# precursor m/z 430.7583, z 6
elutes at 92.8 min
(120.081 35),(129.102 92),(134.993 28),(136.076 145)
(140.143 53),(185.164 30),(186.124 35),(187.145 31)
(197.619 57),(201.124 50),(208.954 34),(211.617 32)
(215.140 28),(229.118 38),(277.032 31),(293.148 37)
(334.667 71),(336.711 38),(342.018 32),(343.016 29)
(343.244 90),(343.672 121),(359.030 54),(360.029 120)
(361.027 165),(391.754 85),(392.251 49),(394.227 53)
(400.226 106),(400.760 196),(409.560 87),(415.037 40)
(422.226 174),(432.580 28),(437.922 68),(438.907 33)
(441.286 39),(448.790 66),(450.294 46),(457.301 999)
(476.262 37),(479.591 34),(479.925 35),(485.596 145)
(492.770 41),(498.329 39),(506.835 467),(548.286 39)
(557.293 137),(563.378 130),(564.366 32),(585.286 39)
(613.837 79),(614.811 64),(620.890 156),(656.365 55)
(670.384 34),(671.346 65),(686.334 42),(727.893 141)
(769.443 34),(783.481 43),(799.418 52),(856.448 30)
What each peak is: y7++ (457.301); y8++ (506.835); y6++ (400.760); b4 (422.226); y10++ (620.890); Y immonium (136.076); b13+++ (485.596); b13++ (727.893); b10++ (557.293); y9++ (563.378); b6++ (343.672); y5++ (343.244); b11+++ (409.560); y6-H2O++ (391.754); b11++ (613.837); b6-H2O++ (334.667); y7-NH3++ (448.790); b7 (799.418); ID-CO internal (201.124); y6-NH3++ (392.251); y6-NH3 (783.481); b6 (686.334); b9++ (492.770); b10-H2O++ (548.286); y8-NH3++ (498.329); b5 (585.286); ID internal (229.118); b5++ (293.148); GK internal (186.124); b12++ (670.384); b4++ (211.617); TI-CO internal (187.145); b8 (856.448); TI internal (215.140)
Sequences that fit:
1. ARGHYTIGKEIIDLVLDRIRKL (near certain)
Modified residues: none
Formula: C116H199N35O31
Calculated monoisotopic mass: 2578.5071 Da
Share of listed intensity explained: 72%
Bond coverage: 14 of 21
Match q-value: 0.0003
Neutral mass: 2578.506 Da

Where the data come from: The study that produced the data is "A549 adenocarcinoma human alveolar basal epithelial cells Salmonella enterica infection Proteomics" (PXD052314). The study covers Escherichia coli and Homo sapiens. Recorded for this sample: strain: A549; material: cells. The experiment did not involve protease digestion of the sample. Acquisition details: instrument Orbitrap Exploris 480, fragmentation HCD.